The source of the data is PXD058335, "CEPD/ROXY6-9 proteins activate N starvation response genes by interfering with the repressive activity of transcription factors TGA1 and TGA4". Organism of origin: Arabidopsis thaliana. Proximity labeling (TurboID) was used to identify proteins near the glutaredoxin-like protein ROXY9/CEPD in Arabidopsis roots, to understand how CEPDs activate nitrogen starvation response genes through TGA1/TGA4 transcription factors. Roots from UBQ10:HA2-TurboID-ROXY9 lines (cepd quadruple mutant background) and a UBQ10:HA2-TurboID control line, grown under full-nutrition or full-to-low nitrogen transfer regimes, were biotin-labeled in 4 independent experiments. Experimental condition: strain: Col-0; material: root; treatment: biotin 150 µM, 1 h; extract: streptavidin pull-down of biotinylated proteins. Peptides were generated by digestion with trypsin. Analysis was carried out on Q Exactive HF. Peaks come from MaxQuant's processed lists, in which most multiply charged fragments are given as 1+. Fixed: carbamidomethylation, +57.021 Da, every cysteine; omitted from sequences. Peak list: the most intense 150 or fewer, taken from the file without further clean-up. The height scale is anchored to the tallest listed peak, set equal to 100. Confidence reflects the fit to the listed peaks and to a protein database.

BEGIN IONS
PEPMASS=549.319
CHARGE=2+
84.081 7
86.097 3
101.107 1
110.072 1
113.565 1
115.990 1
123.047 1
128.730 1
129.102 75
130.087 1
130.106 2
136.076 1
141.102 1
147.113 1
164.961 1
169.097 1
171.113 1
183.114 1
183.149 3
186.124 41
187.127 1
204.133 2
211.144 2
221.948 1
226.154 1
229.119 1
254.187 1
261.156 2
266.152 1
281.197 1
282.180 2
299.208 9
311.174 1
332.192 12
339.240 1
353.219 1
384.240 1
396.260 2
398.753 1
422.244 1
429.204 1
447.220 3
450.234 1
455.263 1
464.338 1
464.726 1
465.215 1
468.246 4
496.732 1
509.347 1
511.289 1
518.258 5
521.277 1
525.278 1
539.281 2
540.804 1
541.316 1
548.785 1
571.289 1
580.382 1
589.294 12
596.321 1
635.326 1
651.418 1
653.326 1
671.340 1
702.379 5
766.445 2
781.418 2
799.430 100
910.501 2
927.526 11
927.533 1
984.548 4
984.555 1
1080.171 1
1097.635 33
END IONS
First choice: LGKPIAADAGGK
Confidence in the match: secure, 99%
Modified residues: none
Formula: C48H84N14O15
Share of listed intensity explained: 96%
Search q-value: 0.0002
Residues whose order the peaks leave open: none
Peak assignments:
  799.430 y9
  129.102 y1-H2O
  186.124 y2-H2O
  1097.635 precursor
  332.192 y4
  589.294 y7
  927.526 y10
  299.208 b3
  84.081 immonium K-NH3
  518.258 y6
  702.379 y8
  984.548 y11
  468.246 internal PIAAD
  447.220 y5
  86.097 immonium L/I
  183.149 internal PI-CO
  261.156 y3
  211.144 internal PI
  130.106 y1-H2O iso1
  781.418 y9-H2O
  539.281 internal PIAADA
  396.260 b4
  910.501 y10-NH3
  204.133 y2
  282.180 b3-NH3
  766.445 b8
  187.127 y2-H2O iso1
  147.113 y1
  171.113 b2
  509.347 b5
  580.382 b6
  455.263 y10-H2O(2+)
  540.804 precursor-NH3(2+)
  130.087 y1-NH3
  353.219 internal PIAA
  281.197 b3-H2O
  651.418 b7
  339.240 internal KPI
  226.154 internal KP
  101.107 immonium K
  571.289 y7-H2O